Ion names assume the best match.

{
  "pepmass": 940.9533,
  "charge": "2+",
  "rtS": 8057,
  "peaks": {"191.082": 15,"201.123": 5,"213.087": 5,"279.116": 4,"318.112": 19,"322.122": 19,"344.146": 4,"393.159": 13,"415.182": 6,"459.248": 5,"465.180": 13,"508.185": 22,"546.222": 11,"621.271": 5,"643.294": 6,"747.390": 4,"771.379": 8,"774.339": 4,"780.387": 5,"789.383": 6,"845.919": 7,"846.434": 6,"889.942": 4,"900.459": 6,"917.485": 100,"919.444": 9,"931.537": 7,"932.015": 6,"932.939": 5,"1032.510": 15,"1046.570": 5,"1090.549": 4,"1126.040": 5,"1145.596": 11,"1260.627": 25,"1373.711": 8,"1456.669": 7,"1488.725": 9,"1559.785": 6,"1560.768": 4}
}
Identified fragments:
917.485 y8
1260.627 y11
508.185 b4
322.122 b2
318.112 int. MAD
1032.510 y9
191.082 b1
393.159 b3
1145.596 y10
1488.725 y13
771.379 y14-H2O²⁺
1373.711 y12
900.459 y8-NH3
415.182 int. ADID
1559.785 y14
621.271 b5
213.087 int. DP
459.248 y8²⁺
780.387 y14²⁺
344.146 int. DID
Peptide candidates:
  (+43.01)-FMADIDLDPGC(+57.02)TLNKK 99%
Chemical formula: C80H129N21O27S2 | Calculated monoisotopic mass: 1879.8808 Da | Precursor error: +6.0 ppm | Explained intensity: 72% | Cleavages seen: 8 of 15 | Source protein: Threonine--tRNA ligase 1, cytoplasmic (TARS1, P26639) | Protein positions: 646-661 | Residues the ladder does not order: P9-K16

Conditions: Species sampled: Homo sapiens. Recorded for this sample: run type: fraction series; material: cell lysate tryptic digest; method: 2D SCX-RP UHPLC-MS/MS, long gradients; fraction: SCX 20 mM salt step. Digestion enzyme: trypsin. Note that fragmentation was by HCD.